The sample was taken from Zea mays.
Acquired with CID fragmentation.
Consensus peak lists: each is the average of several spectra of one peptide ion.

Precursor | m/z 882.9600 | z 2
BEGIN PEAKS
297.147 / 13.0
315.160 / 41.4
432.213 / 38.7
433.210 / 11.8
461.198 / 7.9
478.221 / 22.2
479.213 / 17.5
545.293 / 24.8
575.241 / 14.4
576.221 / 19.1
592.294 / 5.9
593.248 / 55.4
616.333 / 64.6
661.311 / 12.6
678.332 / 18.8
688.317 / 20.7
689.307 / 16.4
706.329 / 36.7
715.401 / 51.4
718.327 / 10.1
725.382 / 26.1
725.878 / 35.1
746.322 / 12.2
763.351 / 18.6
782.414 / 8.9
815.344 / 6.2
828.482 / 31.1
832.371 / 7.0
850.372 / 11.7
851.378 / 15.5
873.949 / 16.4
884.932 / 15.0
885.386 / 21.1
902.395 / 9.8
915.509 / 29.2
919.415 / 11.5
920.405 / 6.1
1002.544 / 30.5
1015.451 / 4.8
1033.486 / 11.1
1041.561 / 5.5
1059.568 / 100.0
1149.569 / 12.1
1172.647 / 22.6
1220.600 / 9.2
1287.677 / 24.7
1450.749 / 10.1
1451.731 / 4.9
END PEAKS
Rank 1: NSLYDLGSSIVAIQER (confidence 99%)
Explained intensity: 88%; Backbone bonds with an ion: 12 of 15; Order not fixed by the main ion series: N1-S2, Q14-R16
Assigned peaks:
297.147	b3-H2O
315.160	b3
432.213	y3
433.210	y3 iso1
461.198	b4-NH3
478.221	b4
479.213	int. SLYD
545.293	y4
575.241	b5-H2O
576.221	b5-NH3
593.248	b5
616.333	y5
678.332	a6
688.317	b6-H2O
689.307	b6-NH3
706.329	b6
715.401	y6
725.878	y13++
746.322	b7-NH3
763.351	b7
782.414	y14++
828.482	y7
832.371	b8-H2O
850.372	b8
873.949	parent-H2O++
915.509	y8
919.415	b9-H2O
920.405	b9-H2O iso1
1002.544	y9
1033.486	b10-NH3
1041.561	y10-H2O
1059.568	y10
1149.569	b11
1172.647	y11
1220.600	b12
1287.677	y12
1450.749	y13
1451.731	y13 iso1